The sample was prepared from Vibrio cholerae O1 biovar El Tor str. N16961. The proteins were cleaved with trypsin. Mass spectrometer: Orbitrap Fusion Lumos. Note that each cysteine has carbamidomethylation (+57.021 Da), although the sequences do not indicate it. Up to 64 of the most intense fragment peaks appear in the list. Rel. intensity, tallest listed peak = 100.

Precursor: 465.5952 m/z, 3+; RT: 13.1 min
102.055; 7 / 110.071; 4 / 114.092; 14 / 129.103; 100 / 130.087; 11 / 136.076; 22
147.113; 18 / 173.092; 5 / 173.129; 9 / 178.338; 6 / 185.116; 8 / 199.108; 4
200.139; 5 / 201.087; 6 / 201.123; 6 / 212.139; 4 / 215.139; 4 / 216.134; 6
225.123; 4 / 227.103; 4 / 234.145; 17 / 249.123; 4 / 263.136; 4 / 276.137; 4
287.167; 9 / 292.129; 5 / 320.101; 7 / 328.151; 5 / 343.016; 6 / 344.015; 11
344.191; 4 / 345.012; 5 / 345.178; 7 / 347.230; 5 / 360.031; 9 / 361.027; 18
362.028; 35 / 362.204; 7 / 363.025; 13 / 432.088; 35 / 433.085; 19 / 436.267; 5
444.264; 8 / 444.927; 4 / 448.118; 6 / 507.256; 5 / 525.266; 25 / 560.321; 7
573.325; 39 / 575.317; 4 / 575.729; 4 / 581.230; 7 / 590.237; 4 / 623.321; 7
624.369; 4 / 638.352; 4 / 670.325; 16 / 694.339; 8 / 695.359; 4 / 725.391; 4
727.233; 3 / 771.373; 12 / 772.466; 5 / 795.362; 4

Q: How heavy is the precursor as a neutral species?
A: Evaluating 3 × (m/z − 1.00728) gives 1393.764 Da.

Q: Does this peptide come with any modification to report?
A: Yes, record oxidation on M1.

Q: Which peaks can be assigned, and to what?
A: [(147.113, "y1 +K"), (347.230, "y3 +TV"), (573.325, "y5 +PE"), (287.167, "y5^2+"), (772.466, "y7 +AK"), (436.267, "y8^2+ +V"), (560.321, "y10^2+ +TF"), (624.369, "y11^2+ +K"), (276.137, "b2 +M[Oxidation]K"), (623.321, "b5 +TFV"), (129.103, "y1-H2O"), (130.087, "y1-NH3"), (212.139, "b2-CH4SO"), (444.264, "prec-CH4SO^3+"), (102.055, "Imm-E")]

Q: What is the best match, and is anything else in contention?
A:
* M[Oxidation]KTFVAKPETVK (confidence 99%)

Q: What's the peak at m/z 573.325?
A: The peak at m/z 573.325 is the ion y5, which here means the last 5 residues (PETVK), charge 1+.

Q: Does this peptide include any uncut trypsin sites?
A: 1, after K2.

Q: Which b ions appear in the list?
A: b2 and b5.

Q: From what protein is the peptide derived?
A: Large ribosomal subunit protein uL13 (rplM, Q9KUF1), residues 1 to 12.